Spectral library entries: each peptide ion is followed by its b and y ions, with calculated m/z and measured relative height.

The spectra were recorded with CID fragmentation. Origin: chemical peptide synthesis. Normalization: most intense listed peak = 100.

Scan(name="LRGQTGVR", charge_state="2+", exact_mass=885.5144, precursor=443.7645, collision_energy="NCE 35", ions=[(175.12, 49, "y1"), (228.14, 5, "b4^2"), (270.19, 19, "b2"), (274.19, 4, "y2"), (278.66, 8, "b5^2"), (280.66, 2, "y5^2"), (307.17, 8, "b6^2"), (309.17, 4, "y6^2"), (327.21, 6, "b3"), (331.21, 13, "y3"), (387.22, 19, "y7^2"), (432.26, 36, "y4"), (455.27, 8, "b4"), (556.32, 45, "b5"), (560.32, 10, "y5"), (613.34, 19, "b6"), (617.34, 100, "y6"), (712.41, 59, "b7"), (773.44, 2, "y7")])

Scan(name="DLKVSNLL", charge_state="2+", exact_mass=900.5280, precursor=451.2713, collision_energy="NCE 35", ions=[(132.10, 11, "y1"), (229.12, 18, "b2"), (245.19, 8, "y2"), (329.18, 1, "b6^2"), (337.22, 1, "y6^2"), (357.21, 11, "b3"), (359.23, 8, "y3"), (385.72, 44, "b7^2"), (393.76, 1, "y7^2"), (456.28, 3, "b4"), (543.31, 13, "b5"), (545.33, 20, "y5"), (657.36, 31, "b6"), (673.42, 43, "y6"), (770.44, 100, "b7"), (786.51, 1, "y7")])

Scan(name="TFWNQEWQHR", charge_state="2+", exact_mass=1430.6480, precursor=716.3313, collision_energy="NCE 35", ions=[(249.12, 4, "b2"), (312.18, 14, "y2"), (378.18, 1, "y5^2"), (435.20, 4, "b3"), (440.24, 19, "y3"), (442.21, 1, "y6^2"), (499.23, 7, "y7^2"), (549.25, 4, "b4"), (592.27, 100, "y8^2"), (626.32, 36, "y4"), (629.28, 1, "b9^2"), (665.81, 14, "y9^2"), (677.30, 8, "b5"), (755.36, 26, "y5"), (806.35, 7, "b6"), (883.42, 21, "y6"), (992.43, 5, "b7"), (997.46, 32, "y7"), (1120.48, 4, "b8"), (1183.54, 16, "y8"), (1257.54, 8, "b9"), (1330.61, 1, "y9")])

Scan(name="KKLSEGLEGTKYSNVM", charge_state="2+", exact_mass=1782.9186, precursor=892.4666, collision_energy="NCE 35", ions=[(257.20, 1, "b2"), (363.17, 1, "y3"), (370.28, 3, "b3"), (443.26, 1, "b8^2"), (450.20, 1, "y4"), (450.22, 1, "y8^2"), (457.31, 1, "b4"), (522.29, 1, "b10^2"), (571.28, 1, "y10^2"), (586.34, 7, "b11^2"), (586.36, 7, "b5"), (613.27, 2, "y5"), (643.38, 2, "b6"), (664.31, 1, "y12^2"), (667.87, 3, "b12^2"), (707.83, 1, "y13^2"), (711.39, 5, "b13^2"), (741.36, 5, "y6"), (756.46, 8, "b7"), (764.37, 1, "y14^2"), (768.41, 15, "b14^2"), (817.94, 100, "b15^2"), (828.42, 25, "y15^2"), (842.41, 3, "y7"), (885.50, 7, "b8"), (899.43, 3, "y8"), (942.53, 2, "b9"), (1028.47, 4, "y9"), (1043.57, 5, "b10"), (1141.56, 2, "y10"), (1171.67, 8, "b11"), (1198.58, 8, "y11"), (1327.62, 2, "y12"), (1334.73, 3, "b12"), (1414.65, 3, "y13"), (1421.76, 2, "b13"), (1527.74, 5, "y14"), (1535.81, 1, "b14"), (1634.87, 1, "b15"), (1655.83, 1, "y15")])

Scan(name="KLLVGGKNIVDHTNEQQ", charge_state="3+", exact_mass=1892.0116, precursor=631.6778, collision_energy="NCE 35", ions=[(227.67, 1, "b4^2"), (242.19, 1, "b2"), (256.18, 1, "b5^2"), (275.14, 1, "y2"), (355.27, 2, "b3"), (404.18, 1, "y3"), (405.76, 1, "b8^2"), (436.18, 1, "y7^2"), (454.34, 5, "b4"), (462.31, 4, "b9^2"), (511.84, 3, "b10^2"), (518.22, 6, "y4"), (542.26, 1, "y9^2"), (568.38, 6, "b6"), (569.35, 7, "b11^2"), (599.28, 6, "y10^2"), (619.27, 20, "y5"), (637.88, 2, "b12^2"), (663.33, 2, "y11^2"), (688.41, 4, "b13^2"), (696.48, 4, "b7"), (720.35, 1, "y13^2"), (745.43, 7, "b14^2"), (756.33, 2, "y6"), (769.88, 3, "y14^2"), (809.95, 34, "b15^2"), (826.42, 9, "y15^2"), (871.35, 2, "y7"), (873.98, 100, "b16^2"), (882.97, 22, "y16^2"), (923.60, 1, "b9"), (970.42, 2, "y8"), (1022.67, 1, "b10"), (1083.51, 1, "y9"), (1137.70, 1, "b11"), (1197.55, 1, "y10"), (1375.81, 1, "b13"), (1382.67, 1, "y12"), (1439.69, 1, "y13"), (1618.89, 1, "b15")])

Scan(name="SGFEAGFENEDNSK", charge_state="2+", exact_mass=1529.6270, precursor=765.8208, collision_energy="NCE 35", ions=[(234.14, 3, "y2"), (292.13, 6, "b3"), (348.19, 11, "y3"), (421.17, 16, "b4"), (463.21, 13, "y4"), (492.21, 20, "b5"), (520.22, 1, "y9^2"), (549.23, 8, "b6"), (555.74, 1, "y10^2"), (592.26, 10, "y5"), (620.26, 6, "y11^2"), (693.79, 9, "y12^2"), (696.30, 19, "b7"), (706.30, 35, "y6"), (722.30, 2, "y13^2"), (825.34, 14, "b8"), (835.34, 45, "y7"), (939.38, 4, "b9"), (982.41, 32, "y8"), (1039.43, 100, "y9"), (1068.43, 8, "b10"), (1110.47, 56, "y10"), (1183.45, 6, "b11"), (1239.51, 10, "y11"), (1297.50, 5, "b12"), (1384.53, 4, "b13"), (1386.58, 1, "y12")])

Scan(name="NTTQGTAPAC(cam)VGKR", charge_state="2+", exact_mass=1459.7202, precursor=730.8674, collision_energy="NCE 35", ions=[(216.10, 3, "b2"), (303.21, 1, "y2"), (317.15, 1, "b3"), (360.24, 7, "y3"), (394.22, 2, "y7^2"), (429.73, 1, "y8^2"), (445.20, 2, "b4"), (459.30, 5, "y4"), (480.26, 1, "y9^2"), (502.23, 2, "b5"), (508.77, 4, "y10^2"), (572.80, 7, "y11^2"), (603.27, 4, "b6"), (619.33, 7, "y5"), (623.32, 35, "y12^2"), (643.81, 1, "b13^2"), (673.85, 15, "y13^2"), (674.31, 15, "b7"), (690.37, 4, "y6"), (771.36, 1, "b8"), (787.42, 100, "y7"), (842.40, 2, "b9"), (858.46, 34, "y8"), (959.51, 15, "y9"), (1002.43, 1, "b10"), (1016.53, 53, "y10"), (1101.50, 1, "b11"), (1144.59, 13, "y11"), (1158.52, 1, "b12"), (1245.64, 4, "y12"), (1286.62, 3, "b13")])

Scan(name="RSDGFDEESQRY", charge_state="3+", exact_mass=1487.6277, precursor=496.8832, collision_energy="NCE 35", ions=[(180.09, 1, "b3^2"), (182.08, 12, "y1"), (208.60, 1, "b4^2"), (233.62, 1, "y3^2"), (244.14, 1, "b2"), (277.14, 12, "y4^2"), (282.13, 2, "b5^2"), (338.18, 15, "y2"), (339.65, 12, "b6^2"), (341.66, 9, "y5^2"), (359.17, 2, "b3"), (404.17, 28, "b7^2"), (406.18, 12, "y6^2"), (416.19, 8, "b4"), (463.70, 6, "y7^2"), (466.24, 22, "y3"), (512.20, 34, "b9^2"), (537.23, 1, "y8^2"), (553.27, 61, "y4"), (563.26, 28, "b5"), (576.23, 10, "b10^2"), (623.25, 1, "y10^2"), (654.28, 100, "b11^2"), (678.28, 24, "b6"), (682.32, 19, "y5"), (807.33, 15, "b7"), (811.36, 4, "y6"), (926.39, 1, "y7"), (936.37, 5, "b8"), (1023.40, 1, "b9")])

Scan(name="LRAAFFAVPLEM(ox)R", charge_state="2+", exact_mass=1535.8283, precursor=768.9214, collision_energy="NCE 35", ions=[(270.19, 6, "b2"), (322.15, 21, "y2"), (341.23, 9, "b3"), (353.71, 3, "b6^2"), (389.22, 2, "b7^2"), (412.27, 3, "b4"), (416.22, 3, "y7^2"), (451.20, 6, "y3"), (487.28, 2, "b9^2"), (489.76, 3, "y8^2"), (559.34, 7, "b5"), (563.29, 3, "y9^2"), (564.28, 6, "y4"), (608.35, 3, "b11^2"), (634.33, 17, "y11^2"), (661.33, 23, "y5"), (706.40, 21, "b6"), (712.38, 94, "y12^2"), (760.40, 100, "y6"), (777.44, 4, "b7"), (831.44, 5, "y7"), (876.51, 25, "b8"), (978.51, 6, "y8"), (1086.65, 6, "b10"), (1125.58, 4, "y9"), (1196.61, 4, "y10"), (1215.69, 59, "b11"), (1267.65, 8, "y11"), (1362.72, 7, "b12")])